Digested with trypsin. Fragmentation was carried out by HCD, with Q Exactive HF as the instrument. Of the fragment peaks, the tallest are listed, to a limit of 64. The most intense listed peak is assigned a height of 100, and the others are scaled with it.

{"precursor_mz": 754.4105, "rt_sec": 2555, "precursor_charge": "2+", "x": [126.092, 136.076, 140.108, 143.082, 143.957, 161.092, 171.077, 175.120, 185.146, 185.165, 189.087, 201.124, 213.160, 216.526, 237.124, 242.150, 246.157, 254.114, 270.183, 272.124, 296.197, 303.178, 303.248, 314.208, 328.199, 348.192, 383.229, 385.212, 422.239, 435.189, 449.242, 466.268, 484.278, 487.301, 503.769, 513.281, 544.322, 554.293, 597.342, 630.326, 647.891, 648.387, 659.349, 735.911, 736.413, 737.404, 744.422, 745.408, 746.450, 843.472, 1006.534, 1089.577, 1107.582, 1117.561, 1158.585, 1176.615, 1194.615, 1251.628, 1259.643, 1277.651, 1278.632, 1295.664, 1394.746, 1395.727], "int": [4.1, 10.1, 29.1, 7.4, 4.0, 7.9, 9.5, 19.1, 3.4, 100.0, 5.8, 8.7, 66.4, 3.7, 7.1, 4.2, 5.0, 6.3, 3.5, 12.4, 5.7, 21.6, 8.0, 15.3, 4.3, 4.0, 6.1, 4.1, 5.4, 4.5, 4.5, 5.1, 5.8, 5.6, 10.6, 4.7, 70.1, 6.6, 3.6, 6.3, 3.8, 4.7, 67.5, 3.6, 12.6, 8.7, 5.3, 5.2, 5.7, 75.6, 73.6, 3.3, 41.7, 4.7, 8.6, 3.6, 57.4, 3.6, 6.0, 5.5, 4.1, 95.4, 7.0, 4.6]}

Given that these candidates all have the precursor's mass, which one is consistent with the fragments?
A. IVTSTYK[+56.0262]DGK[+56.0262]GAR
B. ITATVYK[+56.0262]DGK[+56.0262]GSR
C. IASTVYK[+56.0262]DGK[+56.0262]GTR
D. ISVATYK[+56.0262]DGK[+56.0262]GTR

Option A, IVTSTYK[+56.0262]DGK[+56.0262]GAR. The b and y ions that match come to 16 for A, 2 for B, 2 for C and 3 for D.

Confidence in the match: 90%
Labelled peaks: 136.08 -> Y immonium; 161.09 -> internal TS-CO; 171.08 -> internal TS-H2O; 175.12 -> y1; 185.17 -> a2; 189.09 -> internal TS; 201.12 -> internal VT; 213.16 -> b2; 242.15 -> internal GK[+56.0262]; 246.16 -> y2; 296.20 -> b3-H2O; 303.18 -> y3; 314.21 -> b3; 348.19 -> internal YK[+56.0262]; 383.23 -> b4-H2O; 422.24 -> y7 2+; 449.24 -> internal TYK[+56.0262]; 484.28 -> b5-H2O; 487.30 -> y4; 503.77 -> y8 2+; 544.32 -> y5; 554.29 -> y9 2+; 659.35 -> y6; 745.41 -> precursor-H2O 2+; 843.47 -> y7; 1006.53 -> y8; 1089.58 -> y9-H2O; 1107.58 -> y9; 1194.62 -> y10; 1277.65 -> y11-H2O; 1278.63 -> y11-NH3; 1295.66 -> y11